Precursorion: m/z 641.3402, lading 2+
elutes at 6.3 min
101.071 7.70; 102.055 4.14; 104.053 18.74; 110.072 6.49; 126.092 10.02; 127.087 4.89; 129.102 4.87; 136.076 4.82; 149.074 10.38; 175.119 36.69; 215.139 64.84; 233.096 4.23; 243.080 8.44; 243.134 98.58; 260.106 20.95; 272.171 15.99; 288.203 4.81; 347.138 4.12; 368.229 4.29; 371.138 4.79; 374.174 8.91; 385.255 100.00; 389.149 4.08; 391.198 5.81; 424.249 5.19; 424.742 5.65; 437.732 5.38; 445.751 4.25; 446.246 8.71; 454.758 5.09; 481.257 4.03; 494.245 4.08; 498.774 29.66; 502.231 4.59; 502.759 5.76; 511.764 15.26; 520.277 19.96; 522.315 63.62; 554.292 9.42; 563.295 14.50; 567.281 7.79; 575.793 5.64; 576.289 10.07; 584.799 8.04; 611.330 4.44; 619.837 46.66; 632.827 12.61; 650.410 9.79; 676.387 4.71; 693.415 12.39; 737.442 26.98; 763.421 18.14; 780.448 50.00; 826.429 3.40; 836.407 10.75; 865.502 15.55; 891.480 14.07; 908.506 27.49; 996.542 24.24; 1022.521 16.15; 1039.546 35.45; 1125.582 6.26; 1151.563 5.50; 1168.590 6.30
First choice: IEMQSK[Carbamyl]HPIR (high)
PTMs: carbamylation on K6 | Formula: C54H92N18O16S | Mass error: -0.1 ppm | Bonds covered: 9 of 9 | From protein: Malate oxidoreductase (SCO2951, Q9L1U4) | Protein positions: 96-105 | Taxon: Streptomyces coelicolor
Fragment ions: 175.119 [y1+], 288.203 [y2+], 385.255 [y3+], 522.315 [y4+], 693.415 [y5+], 780.448 [y6+], 908.506 [y7+], 454.758 [y7++], 1039.546 [y8+], 520.277 [y8++], 1168.590 [y9+], 584.799 [y9++], 243.134 [b2+], 374.174 [b3+], 502.231 [b4+], 368.229 [y3-NH3+], 676.387 [y5-NH3+], 763.421 [y6-NH3+], 891.480 [y7-NH3+], 445.751 [y7-H2O++], 446.246 [y7-NH3++], 1022.521 [y8-NH3+], 511.764 [y8-NH3++], 1151.563 [y9-NH3+], 575.793 [y9-H2O++], 576.289 [y9-NH3++], 215.139 [a2+], 632.827 [parent-NH3++], 260.106 [internal-MQ], 347.138 [internal-MQS], 371.138 [internal-EMQ-H2O], 389.149 [internal-EMQ], 101.071 [immonium Q], 102.055 [immonium E], 104.053 [immonium M], 110.072 [immonium H]

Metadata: Sample source (organism): Streptomyces coelicolor. The sample: strain: M145; material: mycelium cells; medium: TSB with 50 mM glucose; time: log phase, 2 days. Proteolysis was carried out with trypsin. Mass spectrometer: Q Exactive HF-X. Fragmentation method: HCD.